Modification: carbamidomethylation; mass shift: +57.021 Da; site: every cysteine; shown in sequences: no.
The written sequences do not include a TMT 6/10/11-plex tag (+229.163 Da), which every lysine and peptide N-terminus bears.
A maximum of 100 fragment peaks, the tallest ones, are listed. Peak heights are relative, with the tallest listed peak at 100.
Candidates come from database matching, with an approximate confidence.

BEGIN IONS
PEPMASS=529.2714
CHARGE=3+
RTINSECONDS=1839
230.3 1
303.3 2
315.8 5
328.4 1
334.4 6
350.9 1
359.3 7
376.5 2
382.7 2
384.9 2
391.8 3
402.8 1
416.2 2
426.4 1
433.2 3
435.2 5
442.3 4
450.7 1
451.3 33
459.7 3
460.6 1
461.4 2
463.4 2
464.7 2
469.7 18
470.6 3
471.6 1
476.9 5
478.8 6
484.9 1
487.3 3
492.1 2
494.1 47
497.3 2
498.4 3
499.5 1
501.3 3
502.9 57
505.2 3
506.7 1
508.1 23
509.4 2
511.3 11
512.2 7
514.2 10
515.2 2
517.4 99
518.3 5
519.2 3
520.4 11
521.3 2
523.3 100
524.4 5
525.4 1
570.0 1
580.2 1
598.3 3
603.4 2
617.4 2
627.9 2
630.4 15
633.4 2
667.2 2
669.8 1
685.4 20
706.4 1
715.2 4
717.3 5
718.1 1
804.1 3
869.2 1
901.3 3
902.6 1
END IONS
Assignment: SPPSSPSSPTEQR
Certainty: 0.98
Elemental formula: C63[13C]4H109N18[15N]O25
Calculated monoisotopic mass: 1584.7947 Da
Precursor error: -1.4 ppm
Explained intensity: 38%
Bond coverage: 6 of 12
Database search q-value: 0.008
Protein match: Protein phosphatase 1 regulatory subunit 37 (Ppp1r37, Q8BKR5)
Residues: 566-578
Neutral mass: 1584.792 Da
Order not shown by the fragments: S1-P3, P9-R13
Matched peaks: 630.4 -> y5; 717.3 -> y6; 359.3 -> y6(2+); 451.3 -> y8(2+); 511.3 -> b3; 598.3 -> b4; 685.4 -> b5; 391.8 -> b6(2+); 435.2 -> b7(2+); 478.8 -> b8(2+); 469.7 -> b8-H2O(2+); 523.3 -> p-H2O(3+); 718.1 -> y6+i

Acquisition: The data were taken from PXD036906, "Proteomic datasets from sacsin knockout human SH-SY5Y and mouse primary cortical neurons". The sample analysed here came from Mus musculus. Enzymatic digestion was performed using trypsin. MS/MS fragmentation: CID. The fragment scans are low resolution (about ±0.5 m/z).